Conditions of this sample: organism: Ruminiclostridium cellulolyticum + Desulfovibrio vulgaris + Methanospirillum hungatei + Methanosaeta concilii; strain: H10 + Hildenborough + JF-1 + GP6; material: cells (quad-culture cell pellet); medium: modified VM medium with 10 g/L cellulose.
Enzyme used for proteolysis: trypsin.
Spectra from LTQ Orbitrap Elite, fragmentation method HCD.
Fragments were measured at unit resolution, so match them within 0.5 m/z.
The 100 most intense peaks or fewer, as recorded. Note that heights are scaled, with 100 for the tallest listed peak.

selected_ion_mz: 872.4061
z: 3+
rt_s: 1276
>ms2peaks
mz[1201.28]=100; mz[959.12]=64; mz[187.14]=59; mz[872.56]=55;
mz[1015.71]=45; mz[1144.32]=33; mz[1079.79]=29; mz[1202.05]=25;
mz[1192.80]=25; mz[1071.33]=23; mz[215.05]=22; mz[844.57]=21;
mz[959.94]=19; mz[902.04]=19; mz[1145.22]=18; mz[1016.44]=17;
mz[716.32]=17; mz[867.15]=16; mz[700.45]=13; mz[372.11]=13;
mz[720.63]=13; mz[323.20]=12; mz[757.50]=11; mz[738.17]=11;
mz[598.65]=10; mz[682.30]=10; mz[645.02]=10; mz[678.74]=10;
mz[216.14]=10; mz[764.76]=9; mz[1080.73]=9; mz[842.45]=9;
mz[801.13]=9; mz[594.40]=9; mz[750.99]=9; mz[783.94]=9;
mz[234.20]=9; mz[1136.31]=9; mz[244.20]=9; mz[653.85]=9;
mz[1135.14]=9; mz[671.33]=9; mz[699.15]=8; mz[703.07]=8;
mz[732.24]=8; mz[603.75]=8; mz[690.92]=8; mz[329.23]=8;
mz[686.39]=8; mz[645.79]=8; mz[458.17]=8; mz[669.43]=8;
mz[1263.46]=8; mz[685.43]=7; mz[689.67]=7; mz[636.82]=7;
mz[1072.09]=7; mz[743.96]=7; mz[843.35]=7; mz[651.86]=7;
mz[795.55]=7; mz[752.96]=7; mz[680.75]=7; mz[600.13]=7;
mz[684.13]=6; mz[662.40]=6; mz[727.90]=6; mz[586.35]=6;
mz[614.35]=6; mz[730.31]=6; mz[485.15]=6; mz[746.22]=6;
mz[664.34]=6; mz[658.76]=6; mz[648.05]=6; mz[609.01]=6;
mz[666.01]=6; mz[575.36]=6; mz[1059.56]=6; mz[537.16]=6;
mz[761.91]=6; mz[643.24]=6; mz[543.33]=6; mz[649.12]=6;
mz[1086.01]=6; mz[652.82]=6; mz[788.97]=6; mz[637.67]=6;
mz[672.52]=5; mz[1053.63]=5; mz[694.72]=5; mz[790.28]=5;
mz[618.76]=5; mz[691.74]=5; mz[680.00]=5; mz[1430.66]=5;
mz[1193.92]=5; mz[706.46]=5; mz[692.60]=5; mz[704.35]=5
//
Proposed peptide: TINEQLNDSAVNEKTNSGYSSESK
Confidence in the match: 99%
Not ruled out: none found
PTMs: none
Matched intensity: 34%
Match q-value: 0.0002
Species: Ruminiclostridium cellulolyticum
Fragment annotation: 187.14 -> a2, 234.20 -> y2, 329.23 -> b3, 586.35 -> b5, 594.40 -> y11++, 700.45 -> y6, 716.32 -> y13++, 757.50 -> y7, 801.13 -> y15++, 844.57 -> y8 or y16++, 902.04 -> y17++, 1015.71 -> y19++ or b9, 1059.56 -> y10, 1079.79 -> y20++, 1135.14 -> y21-H2O++, 1144.32 -> y21++, 1201.28 -> y22++, 1430.66 -> y13